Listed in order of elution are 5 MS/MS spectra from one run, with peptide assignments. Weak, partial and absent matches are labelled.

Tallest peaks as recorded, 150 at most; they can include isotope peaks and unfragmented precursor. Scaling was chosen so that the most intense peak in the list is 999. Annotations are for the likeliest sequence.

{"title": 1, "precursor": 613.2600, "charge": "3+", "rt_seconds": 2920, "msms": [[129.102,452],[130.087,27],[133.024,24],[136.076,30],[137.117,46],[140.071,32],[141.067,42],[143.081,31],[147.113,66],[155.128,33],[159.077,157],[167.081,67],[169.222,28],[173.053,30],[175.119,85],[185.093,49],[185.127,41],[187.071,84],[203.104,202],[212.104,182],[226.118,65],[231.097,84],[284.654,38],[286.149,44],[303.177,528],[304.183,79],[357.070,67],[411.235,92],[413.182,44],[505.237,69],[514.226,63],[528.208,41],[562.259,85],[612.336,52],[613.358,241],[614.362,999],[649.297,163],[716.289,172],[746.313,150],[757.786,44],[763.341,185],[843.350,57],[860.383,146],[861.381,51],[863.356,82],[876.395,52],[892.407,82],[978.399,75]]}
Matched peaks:
175.12	y1
212.10	internal-PN
286.15	y2-NH3
303.18	y2
304.18	y2 isotope
413.18	b4
505.24	y4
514.23	b5
562.26	y5
649.30	y6
716.29	b7
746.31	y7-NH3
763.34	y7
843.35	y8-NH3
860.38	y8
861.38	y8 isotope
863.36	b8
978.40	b9
Candidate peptides:
* STSHTSDFN(deam)PNSGSDQR - favoured
* STSHTSDFNPNSGSDQR isolated at M+1 - outside chance
Deamidation and a 13C precursor both add about 1 Da.
Observed mass: 1836.758 Da

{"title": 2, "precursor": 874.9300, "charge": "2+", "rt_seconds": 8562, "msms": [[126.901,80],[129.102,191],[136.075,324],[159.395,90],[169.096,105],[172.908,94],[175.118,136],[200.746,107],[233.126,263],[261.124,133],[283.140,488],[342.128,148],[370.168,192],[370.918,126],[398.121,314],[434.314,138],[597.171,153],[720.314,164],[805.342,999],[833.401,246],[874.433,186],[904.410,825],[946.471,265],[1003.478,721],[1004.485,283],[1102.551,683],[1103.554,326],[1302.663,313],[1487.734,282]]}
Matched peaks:
136.08	imm. Y
169.10	internal-PA
175.12	y1
233.13	a2
261.12	b2
283.14	internal-PAN
370.17	internal-PANS
805.34	y7
874.43	precursor^2+
904.41	y8
1003.48	y9
1004.49	y9 isotope
1102.55	y10
1103.55	y10 isotope
1302.66	y12
1487.73	y14
Candidate peptides:
* YPANSIVVVGGC(cam)PVC(cam)R isolated at M+1 - favoured
* YPAN(deam)SIVVVGGC(cam)PVC(cam)R - outside chance
Deamidation and a 13C precursor both add about 1 Da.
Observed mass: 1747.845 Da (M+1 peak)

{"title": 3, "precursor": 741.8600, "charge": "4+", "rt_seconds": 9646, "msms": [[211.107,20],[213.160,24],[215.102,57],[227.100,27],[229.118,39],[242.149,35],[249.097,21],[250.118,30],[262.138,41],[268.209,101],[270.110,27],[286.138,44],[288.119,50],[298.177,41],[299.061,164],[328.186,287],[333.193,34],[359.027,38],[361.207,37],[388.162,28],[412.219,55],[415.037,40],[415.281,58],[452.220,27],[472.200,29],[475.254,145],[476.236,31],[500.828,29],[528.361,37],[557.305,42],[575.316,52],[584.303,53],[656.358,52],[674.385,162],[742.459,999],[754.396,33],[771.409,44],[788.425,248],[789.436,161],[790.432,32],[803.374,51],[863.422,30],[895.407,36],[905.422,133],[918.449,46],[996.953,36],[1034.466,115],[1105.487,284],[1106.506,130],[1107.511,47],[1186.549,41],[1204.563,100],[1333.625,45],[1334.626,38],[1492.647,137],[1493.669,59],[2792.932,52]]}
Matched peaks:
211.11	internal-EV-H2O
213.16	internal-VI
215.10	internal-DV
229.12	internal-EV
262.14	y2
286.14	internal-PST
288.12	internal-TGE
298.18	internal-PTV
361.21	y3
388.16	internal-C(cam)QV
412.22	internal-PTVN
472.20	internal-PSTGE
476.24	y4
557.31	b5-H2O
575.32	b5
674.39	b6
771.41	b7-NH3
788.43	b7
803.37	y14^2+
905.42	y8
1034.47	y9
1105.49	y10
1186.55	y11-H2O
1204.56	y11
1492.65	y13
Candidate peptides:
* KTFPTVNPSTGEVIC(cam)QVAEGDKEDVDK isolated at M+1 - favoured
* KTFPTVNPSTGEVIC(cam)Q(deam)VAEGDKEDVDK - outside chance
Deamidation and a 13C precursor both add about 1 Da.
Observed mass: 2963.411 Da (M+1 peak)

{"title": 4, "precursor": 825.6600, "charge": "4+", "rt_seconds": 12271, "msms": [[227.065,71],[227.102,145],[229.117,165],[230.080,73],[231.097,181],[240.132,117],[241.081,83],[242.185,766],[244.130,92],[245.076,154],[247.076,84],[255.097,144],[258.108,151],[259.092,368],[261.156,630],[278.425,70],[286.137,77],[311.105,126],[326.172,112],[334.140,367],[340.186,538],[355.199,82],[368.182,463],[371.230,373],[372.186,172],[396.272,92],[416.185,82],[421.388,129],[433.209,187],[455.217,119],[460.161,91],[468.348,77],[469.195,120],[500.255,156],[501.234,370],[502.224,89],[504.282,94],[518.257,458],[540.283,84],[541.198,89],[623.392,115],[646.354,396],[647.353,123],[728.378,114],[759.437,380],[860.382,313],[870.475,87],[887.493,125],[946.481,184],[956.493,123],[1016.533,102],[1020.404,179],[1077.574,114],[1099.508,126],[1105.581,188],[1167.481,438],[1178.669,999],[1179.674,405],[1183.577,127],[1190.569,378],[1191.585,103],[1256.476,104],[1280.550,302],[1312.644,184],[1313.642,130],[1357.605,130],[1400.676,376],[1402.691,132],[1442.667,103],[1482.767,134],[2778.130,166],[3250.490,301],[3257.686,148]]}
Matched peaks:
242.19	b2
244.13	y2-NH3
261.16	y2
371.23	b3
372.19	y3-H2O
500.26	y4-H2O
501.23	y4-NH3
502.22	y12^3+
518.26	y4
646.35	y5
647.35	y5 isotope
728.38	b6
759.44	y6
870.48	y7-NH3
887.49	y7
1016.53	y8
1357.61	y11-H2O
1400.68	y23^2+
Candidate peptides:
* LKEEIDLLNRDLDDIEDEN(deam)EQLKQENK - uncertain
* LKEEIDLLN(deam)RDLDDIEDENEQLKQENK - outside chance
* LKEEIDLLNRDLDDIEDENEQLKQENK isolated at M+1 - outside chance
Observed mass: 3298.611 Da

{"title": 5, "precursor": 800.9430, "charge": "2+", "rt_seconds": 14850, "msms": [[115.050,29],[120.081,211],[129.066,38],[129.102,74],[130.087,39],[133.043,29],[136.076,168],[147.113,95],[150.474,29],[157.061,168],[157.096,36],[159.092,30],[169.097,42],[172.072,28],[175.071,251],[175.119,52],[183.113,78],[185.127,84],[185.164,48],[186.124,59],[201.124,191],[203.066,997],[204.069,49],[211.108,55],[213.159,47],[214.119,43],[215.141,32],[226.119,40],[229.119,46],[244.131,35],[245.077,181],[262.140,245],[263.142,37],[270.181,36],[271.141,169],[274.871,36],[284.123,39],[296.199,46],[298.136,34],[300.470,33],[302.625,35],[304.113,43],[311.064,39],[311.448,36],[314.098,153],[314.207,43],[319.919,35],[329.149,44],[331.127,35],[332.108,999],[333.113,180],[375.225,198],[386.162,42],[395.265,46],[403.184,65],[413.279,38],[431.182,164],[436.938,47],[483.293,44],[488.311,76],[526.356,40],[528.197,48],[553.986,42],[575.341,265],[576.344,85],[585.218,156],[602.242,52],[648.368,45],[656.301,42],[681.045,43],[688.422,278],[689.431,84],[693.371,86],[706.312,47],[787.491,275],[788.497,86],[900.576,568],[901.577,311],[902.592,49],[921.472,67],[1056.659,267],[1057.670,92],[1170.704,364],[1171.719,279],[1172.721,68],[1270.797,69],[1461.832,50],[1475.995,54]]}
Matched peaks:
129.10	y1-H2O
130.09	y1-NH3
147.11	y1
157.10	internal-GV
172.07	internal-NG
175.07	a2
183.11	internal-LS-H2O
185.16	internal-VL-CO
186.12	internal-VN-CO
201.12	internal-LS
203.07	b2
204.07	b2 isotope
213.16	internal-VL
214.12	internal-VN
229.12	internal-Q(deam)V
244.13	y2-H2O
245.08	internal-DQ(deam)
262.14	y2
263.14	y2 isotope
270.18	internal-GVL
271.14	internal-VNG
296.20	internal-LSL-H2O
304.11	a3
314.10	b3-H2O
314.21	internal-LSL
332.11	b3
333.11	b3 isotope
375.23	y3
403.18	a4
413.28	internal-LVLS
431.18	b4
488.31	y4
528.20	b5-NH3
575.34	y5
576.34	y5 isotope
585.22	b6-NH3
602.24	b6
688.42	y6
689.43	y6 isotope
787.49	y7
788.50	y7 isotope
900.58	y8
901.58	y8 isotope
1056.66	y10
1057.67	y10 isotope
1170.70	y11
Candidate peptides:
* SDQ(deam)VNGVLVLSLLDK - secure
Modified residues: deamidation on Q3 | Error: -0.3 ppm | Explained intensity: 75% | Observed mass: 1599.871 Da

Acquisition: Taxon: Homo sapiens. Conditions of this sample: material: eutopic endometrial stromal cells; clinical group: control (no endometriosis); method: SILAC spike-in standard, Q Exactive LC-MS/MS. The peptides come from proteins digested with trypsin. The data were collected using HCD fragmentation.